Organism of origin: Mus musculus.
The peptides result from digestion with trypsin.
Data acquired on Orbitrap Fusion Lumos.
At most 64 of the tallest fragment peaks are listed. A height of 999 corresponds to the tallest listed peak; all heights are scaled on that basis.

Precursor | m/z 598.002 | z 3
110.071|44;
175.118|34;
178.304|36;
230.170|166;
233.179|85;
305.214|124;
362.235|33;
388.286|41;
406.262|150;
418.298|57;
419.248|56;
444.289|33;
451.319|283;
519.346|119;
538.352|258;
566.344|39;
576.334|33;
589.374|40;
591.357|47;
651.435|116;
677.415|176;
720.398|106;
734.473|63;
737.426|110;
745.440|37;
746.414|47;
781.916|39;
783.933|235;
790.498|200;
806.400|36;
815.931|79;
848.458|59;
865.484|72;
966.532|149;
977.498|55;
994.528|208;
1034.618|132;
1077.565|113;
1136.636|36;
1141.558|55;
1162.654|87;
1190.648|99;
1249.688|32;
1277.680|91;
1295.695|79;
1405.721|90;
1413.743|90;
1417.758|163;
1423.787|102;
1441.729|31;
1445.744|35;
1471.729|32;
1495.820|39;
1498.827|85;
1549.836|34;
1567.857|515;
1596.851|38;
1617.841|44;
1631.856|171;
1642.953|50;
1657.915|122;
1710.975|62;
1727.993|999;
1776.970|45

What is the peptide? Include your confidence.
(tmtpro)-RFEQEM(ox)LSK(tmtpro)
Assignment confidence: 0.99

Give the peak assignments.
305.21 [intact tag], 451.32 [y1], 538.35 [y2], 591.36 [b2-NH3], 651.44 [y3], 720.40 [b3-NH3], 734.47 [y4-CH4SO], 737.43 [b3], 848.46 [b4-NH3], 865.48 [b4], 966.53 [a5], 977.50 [b5-NH3], 994.53 [b5], 1077.57 [b6-CH4SO], 1141.56 [b6], 1190.65 [b7-CH4SO], 1277.68 [b8-CH4SO]